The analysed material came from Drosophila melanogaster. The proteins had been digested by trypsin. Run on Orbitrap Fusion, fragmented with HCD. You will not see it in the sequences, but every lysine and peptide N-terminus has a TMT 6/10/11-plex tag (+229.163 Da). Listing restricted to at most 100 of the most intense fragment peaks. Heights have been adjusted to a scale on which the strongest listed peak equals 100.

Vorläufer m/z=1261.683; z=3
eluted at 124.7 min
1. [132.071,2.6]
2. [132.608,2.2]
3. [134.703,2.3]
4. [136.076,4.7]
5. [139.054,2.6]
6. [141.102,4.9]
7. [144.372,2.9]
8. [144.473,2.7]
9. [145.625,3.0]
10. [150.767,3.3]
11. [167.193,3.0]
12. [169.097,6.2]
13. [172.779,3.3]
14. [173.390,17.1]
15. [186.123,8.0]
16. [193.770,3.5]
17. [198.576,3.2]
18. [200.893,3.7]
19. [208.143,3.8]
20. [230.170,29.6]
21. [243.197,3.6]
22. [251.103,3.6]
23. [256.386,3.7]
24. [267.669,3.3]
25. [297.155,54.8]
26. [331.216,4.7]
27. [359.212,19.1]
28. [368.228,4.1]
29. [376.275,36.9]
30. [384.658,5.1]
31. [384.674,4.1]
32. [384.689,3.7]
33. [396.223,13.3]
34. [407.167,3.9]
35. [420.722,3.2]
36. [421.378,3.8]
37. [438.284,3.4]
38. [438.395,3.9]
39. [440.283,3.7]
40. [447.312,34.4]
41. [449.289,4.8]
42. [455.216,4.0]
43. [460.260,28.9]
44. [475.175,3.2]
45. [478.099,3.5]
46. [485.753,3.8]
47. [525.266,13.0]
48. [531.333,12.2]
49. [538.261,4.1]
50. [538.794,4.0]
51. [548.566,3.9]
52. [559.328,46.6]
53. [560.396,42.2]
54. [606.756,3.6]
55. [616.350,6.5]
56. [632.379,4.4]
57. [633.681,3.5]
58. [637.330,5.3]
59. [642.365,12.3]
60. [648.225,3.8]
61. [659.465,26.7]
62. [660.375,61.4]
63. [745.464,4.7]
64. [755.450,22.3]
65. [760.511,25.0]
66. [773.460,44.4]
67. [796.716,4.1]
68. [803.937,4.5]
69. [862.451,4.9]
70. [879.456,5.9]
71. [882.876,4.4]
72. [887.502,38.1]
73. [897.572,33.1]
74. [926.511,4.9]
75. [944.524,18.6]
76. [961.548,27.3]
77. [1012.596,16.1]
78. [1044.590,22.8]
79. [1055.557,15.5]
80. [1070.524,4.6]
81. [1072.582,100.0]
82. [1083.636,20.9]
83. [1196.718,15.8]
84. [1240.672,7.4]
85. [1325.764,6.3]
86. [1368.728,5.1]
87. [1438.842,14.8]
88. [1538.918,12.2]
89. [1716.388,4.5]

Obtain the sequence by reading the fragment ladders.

Neutral mass 3782.027 Da (precursor m/z 1261.683, 3+).

y ions: C-terminus first, starting mass water plus a proton (19.018):
y1 376.275: +357.257 = K(+229.16)
y2 447.312: +71.037 = A
y3 560.396: +113.084 = L/I
y4 659.465: +99.069 = V
y5 760.511: +101.046 = T
y6 897.572: +137.061 = H
y7 1012.596: +115.024 = D
y8 1083.636: +71.040 = A
y9 1196.718: +113.082 = L/I
y10 1325.764: +129.046 = E
y11 1438.842: +113.078 = L/I
Beyond the last y ion, up to the whole peptide (MH+): 2344.19 = a gap that this step does not resolve

b series from the N-terminal end, starting value H+ (1.007):
b1 359.212: +358.205 = E with the terminal +229.16
b2 460.260: +101.048 = T
b3 559.328: +99.068 = V
b4 660.375: +101.047 = T
b5 773.460: +113.085 = L/I
b6 887.502: +114.042 = N
b7 944.524: +57.022 = G
b8 1072.582: +128.058 = Q
b10 1240.672: +168.090 = a gap consistent with A + P
b11 1368.728: +128.056 = Q

b 1368.728 plus y 1438.842 differs from the neutral mass plus two protons by 976.47 = a gap that this step does not resolve

These singly charged ions give only part of the sequence: ETVTLNGQ(168.090 Da)Q(976.47 Da)LELADHTVLAK. Read L as L or I.

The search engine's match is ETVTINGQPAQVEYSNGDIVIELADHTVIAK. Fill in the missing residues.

PA accounts for the 168.090 gap (calc. 168.090).
VEYSNGDIV accounts for the 976.47 gap (calc. 976.450).
The whole peptide comes to 3782.014 Da, against 3782.027 measured.

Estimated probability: 99%
Annotated peaks:
  376.275 y1
  447.312 y2
  560.396 y3
  659.465 y4
  760.511 y5
  897.572 y6
  449.289 y6^2
  1012.596 y7
  1083.636 y8
  1196.718 y9
  1325.764 y10
  1438.842 y11
  359.212 b1
  460.260 b2
  559.328 b3
  660.375 b4
  773.460 b5
  887.502 b6
  944.524 b7
  1072.582 b8
  1240.672 b10
  1368.728 b11
  440.283 y6-H2O^2
  642.365 b4-H2O
  755.450 b5-H2O
  926.511 b7-H2O
  1055.557 b8-NH3
  331.216 a1
  531.333 a3
  632.379 a4
  745.464 a5
  1044.590 a8
  141.102 internal PA-CO
  169.097 internal PA
  251.103 internal YS
  297.155 internal QPA
  396.223 internal PAQV
  525.266 internal PAQVE
  136.076 imm. Y
  230.170 intact tag